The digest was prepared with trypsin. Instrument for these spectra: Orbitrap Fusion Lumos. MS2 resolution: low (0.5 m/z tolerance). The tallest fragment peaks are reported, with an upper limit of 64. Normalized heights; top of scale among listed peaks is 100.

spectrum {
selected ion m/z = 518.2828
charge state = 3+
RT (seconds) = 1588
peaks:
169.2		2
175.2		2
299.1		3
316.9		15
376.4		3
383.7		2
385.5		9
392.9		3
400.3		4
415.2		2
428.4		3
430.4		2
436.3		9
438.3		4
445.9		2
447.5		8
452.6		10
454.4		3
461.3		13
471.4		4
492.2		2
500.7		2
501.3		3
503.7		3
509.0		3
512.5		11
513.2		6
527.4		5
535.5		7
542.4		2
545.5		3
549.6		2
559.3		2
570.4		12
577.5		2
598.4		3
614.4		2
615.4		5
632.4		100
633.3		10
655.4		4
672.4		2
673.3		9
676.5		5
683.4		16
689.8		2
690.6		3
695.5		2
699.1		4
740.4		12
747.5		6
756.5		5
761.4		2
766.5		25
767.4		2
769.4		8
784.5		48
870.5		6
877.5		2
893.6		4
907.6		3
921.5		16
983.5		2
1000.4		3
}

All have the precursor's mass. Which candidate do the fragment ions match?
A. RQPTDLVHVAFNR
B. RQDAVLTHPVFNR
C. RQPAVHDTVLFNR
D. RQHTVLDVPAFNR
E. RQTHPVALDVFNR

Option B, RQDAVLTHPVFNR. Matched b and y ions per candidate: 8 for A, 22 for B, 8 for C, 6 for D and 8 for E.

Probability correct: 99%
Annotation:
| m/z | ion |
|---|---|
| 316.9 | y5++ |
| 385.5 | y6++ or y10+++ |
| 392.9 | b7++ |
| 400.3 | b3+ |
| 436.3 | y3+ |
| 452.6 | b8-H2O++ |
| 461.3 | b8++ |
| 471.4 | b4+ |
| 512.5 | p-H2O+++ |
| 535.5 | y4+ |
| 559.3 | b10++ |
| 570.4 | b5+ |
| 577.5 | y10++ |
| 615.4 | y5-NH3+ |
| 632.4 | y5+ |
| 633.3 | y5+ isotope |
| 683.4 | b6+ |
| 699.1 | y12++ |
| 766.5 | b7-H2O+ |
| 767.4 | b7-H2O+ isotope |
| 769.4 | y6+ |
| 784.5 | b7+ |
| 870.5 | y7+ |
| 921.5 | b8+ |
| 983.5 | y8+ |